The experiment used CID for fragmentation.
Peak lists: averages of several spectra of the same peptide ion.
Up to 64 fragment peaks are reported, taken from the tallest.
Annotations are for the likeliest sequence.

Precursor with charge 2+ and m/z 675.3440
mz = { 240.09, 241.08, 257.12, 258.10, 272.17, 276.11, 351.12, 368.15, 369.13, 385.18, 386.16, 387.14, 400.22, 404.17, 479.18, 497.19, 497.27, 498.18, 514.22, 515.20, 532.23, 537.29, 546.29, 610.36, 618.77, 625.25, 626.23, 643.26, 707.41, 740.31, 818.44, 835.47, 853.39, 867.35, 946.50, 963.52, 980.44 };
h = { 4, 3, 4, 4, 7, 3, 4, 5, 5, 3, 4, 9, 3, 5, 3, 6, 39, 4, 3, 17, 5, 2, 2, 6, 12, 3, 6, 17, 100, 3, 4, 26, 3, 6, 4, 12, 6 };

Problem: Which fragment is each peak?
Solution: y2 +PR 272.17, y3 +Q 400.22, y4 +P 497.27, y5 +L 610.36, y6 +P 707.41, y7 +Q 835.47, y8 +Q 963.52, y9 2+ +Q 546.29, b3 +(+42.01)-SEQ 387.14, b4 +Q 515.20, b5 +Q 643.26, b6 +P 740.31, b7 +L 853.39, y7-NH3 818.44, y8-NH3 946.50, b2-H2O 241.08, b3-H2O 369.13, b4-H2O 497.19, b4-NH3 498.18, b5-H2O 625.25, b5-NH3 626.23, int. EQ-H2O 240.09, int. QQ 257.12, int. EQ 258.10, int. EQQ-H2O 368.15, int. QQQ 385.18, int. EQQ 386.16, int. EQQQ 514.22

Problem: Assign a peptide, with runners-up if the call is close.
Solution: (+42.01)-SEQQQPLPQPR
Certainty: confident
Not ruled out: none in contention

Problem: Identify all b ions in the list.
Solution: b3, b4, b5, b6 and b7.